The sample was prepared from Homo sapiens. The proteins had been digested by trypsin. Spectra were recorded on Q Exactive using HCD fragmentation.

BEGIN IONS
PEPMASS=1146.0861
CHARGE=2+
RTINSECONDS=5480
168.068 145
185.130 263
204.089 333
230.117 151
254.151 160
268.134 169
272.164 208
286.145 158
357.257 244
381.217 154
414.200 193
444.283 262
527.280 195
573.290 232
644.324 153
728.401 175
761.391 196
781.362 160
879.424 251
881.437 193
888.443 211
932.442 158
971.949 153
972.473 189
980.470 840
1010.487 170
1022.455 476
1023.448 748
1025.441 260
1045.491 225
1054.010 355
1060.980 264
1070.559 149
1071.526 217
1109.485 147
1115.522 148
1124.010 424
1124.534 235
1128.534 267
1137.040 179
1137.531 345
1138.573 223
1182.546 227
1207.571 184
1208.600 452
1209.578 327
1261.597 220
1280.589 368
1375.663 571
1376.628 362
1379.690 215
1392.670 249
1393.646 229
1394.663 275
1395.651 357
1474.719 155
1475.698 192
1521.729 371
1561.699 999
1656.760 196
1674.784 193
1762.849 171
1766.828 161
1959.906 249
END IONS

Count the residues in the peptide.
Residue count: 20.

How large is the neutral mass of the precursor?
It comes to 2290.158 Da, via (m/z − 1.00728) × 2.

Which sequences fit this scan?
IAFPTSISVNNC[+57.0215]VC[+57.0215]HFSPLK, confident

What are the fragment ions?
| m/z | ion |
|---|---|
| 444.283 | y4+ |
| 728.401 | y6+ |
| 888.443 | y7+ |
| 1261.597 | y10+ |
| 1474.719 | y12+ |
| 1561.699 | y13+ |
| 781.362 | y13++ |
| 1674.784 | y14+ |
| 881.437 | y15++ |
| 1959.906 | y17+ |
| 980.470 | y17++ |
| 1054.010 | y18++ |
| 185.130 | b2+ |
| 971.949 | y17-NH3++ |
| 1045.491 | y18-NH3++ |

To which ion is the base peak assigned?
Peak at m/z 1561.699, assigned y13+: the last 13 residues (SVNNCVCHFSPLK), charge 1+.

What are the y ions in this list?
y4, y6, y7, y10, y12, y13, y14, y15, y17 and y18.

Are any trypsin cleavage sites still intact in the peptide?
No site was missed.

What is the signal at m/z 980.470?
m/z 980.470 is labelled y17++, which refers to the last 17 residues (PTSISVNNCVCHFSPLK), charge 2+.